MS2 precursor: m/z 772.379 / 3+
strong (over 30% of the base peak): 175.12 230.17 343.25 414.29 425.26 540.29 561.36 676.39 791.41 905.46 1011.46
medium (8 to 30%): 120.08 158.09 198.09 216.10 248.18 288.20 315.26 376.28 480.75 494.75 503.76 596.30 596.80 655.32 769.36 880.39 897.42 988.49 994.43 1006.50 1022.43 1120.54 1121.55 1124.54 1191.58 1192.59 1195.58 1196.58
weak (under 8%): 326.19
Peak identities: {"175.12": "y1", "288.20": "y2", "425.26": "y3", "540.29": "y4", "655.32": "y5", "769.36": "y6", "897.42": "y7", "1011.46": "y8", "1124.54": "y9", "1195.58": "y10", "343.25": "b1", "414.29": "b2", "561.36": "b3", "676.39": "b4", "791.41": "b5", "905.46": "b6", "1006.50": "b7", "1120.54": "b8", "1191.58": "b9", "158.09": "y1-NH3", "880.39": "y7-NH3", "994.43": "y8-NH3", "988.49": "b7-H2O", "315.26": "a1", "198.09": "NT-H2O internal", "216.10": "NT internal", "120.08": "imm F", "230.17": "intact tag", "1121.55": "b8 isotope", "1192.59": "b9 isotope", "1196.58": "y10 isotope"}
Proposed peptide: [TMT6plex]-IAFDDNTNALNQNDDHIR
Estimated probability: 0.99
Modifications: a TMT 6/10/11-plex tag on the N-terminus
Theoretical neutral mass: 2314.1141 Da
Bonds covered: 17 of 17
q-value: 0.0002
Organism: Drosophila melanogaster
Stretches of unproven order: none

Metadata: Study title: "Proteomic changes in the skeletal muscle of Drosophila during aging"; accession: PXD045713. The sample was sourced from Drosophila melanogaster. Sample details: run type: fraction series; strain: w1118; material: thorax (skeletal muscle), male; mixed conditions: age 1 week and 8 weeks; fraction: 12. Proteins were cut into peptides with trypsin. The mass spectrometer used was Orbitrap Fusion, with HCD as the fragmentation method.